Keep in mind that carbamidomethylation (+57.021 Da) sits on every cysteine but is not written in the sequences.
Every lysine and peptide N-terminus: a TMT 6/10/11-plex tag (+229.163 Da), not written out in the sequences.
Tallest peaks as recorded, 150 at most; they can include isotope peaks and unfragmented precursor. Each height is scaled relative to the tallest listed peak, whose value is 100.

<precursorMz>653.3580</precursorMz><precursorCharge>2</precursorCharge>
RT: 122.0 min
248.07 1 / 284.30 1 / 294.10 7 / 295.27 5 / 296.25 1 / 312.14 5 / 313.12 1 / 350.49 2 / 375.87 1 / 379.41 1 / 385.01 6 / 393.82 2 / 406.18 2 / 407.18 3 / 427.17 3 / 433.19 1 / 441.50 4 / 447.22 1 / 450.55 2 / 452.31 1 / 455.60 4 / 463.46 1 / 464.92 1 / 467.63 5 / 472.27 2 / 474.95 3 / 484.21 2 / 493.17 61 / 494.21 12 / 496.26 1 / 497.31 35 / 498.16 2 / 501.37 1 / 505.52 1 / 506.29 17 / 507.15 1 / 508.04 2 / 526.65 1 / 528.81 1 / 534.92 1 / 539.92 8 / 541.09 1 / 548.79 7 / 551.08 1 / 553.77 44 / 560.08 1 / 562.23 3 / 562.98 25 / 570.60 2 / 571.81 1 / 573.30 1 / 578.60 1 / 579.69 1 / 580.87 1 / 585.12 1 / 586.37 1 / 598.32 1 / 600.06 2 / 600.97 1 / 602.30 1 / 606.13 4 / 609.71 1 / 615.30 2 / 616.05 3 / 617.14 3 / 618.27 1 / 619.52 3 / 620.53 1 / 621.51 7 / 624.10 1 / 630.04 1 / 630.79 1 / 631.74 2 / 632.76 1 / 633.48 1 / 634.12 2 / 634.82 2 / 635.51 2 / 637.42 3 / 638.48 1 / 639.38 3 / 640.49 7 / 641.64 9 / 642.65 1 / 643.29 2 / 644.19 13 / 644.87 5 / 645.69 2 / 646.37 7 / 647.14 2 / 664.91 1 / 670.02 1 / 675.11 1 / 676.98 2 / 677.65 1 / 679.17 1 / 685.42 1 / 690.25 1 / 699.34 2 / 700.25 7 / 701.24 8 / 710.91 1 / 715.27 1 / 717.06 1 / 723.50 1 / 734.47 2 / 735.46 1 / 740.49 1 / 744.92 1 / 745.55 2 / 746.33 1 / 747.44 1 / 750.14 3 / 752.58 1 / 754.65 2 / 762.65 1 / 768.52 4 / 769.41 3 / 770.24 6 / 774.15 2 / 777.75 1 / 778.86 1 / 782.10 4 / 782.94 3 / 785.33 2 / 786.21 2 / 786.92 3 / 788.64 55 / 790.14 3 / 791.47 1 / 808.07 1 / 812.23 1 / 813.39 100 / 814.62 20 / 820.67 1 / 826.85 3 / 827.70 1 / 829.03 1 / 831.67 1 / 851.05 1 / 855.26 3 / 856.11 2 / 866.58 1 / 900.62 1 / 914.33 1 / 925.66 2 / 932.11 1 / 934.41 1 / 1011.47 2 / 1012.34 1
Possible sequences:
* GHEFIPTLY 0.90
Elemental formula: C60[13C]4H93N12[15N]O16; Share of listed intensity explained: 35%; Cleavages seen: 4 of 8; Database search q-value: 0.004; Neutral mass: 1304.701 Da; Specificity: one end was not made by the enzyme
Assignments: 406.18 (b2-H2O), 493.17 (y4), 494.21 (y4 isotope), 506.29 (b7++), 562.98 (b8++), 644.19 (p-H2O++), 700.25 (b4), 813.39 (b5)

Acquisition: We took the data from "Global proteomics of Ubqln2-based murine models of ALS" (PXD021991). Organisms in this study: Homo sapiens and Mus musculus. Recorded for this sample: material: hippocampus; tmt channels: Ubqln2 knockout and wild type littermates mixed; method: TMT10-plex SPS-MS3, Orbitrap Fusion; fraction: 8. Enzyme used for proteolysis: trypsin. The technique used to fragment the peptides was CID. Low-resolution MS/MS; allow 0.5 m/z on fragment masses.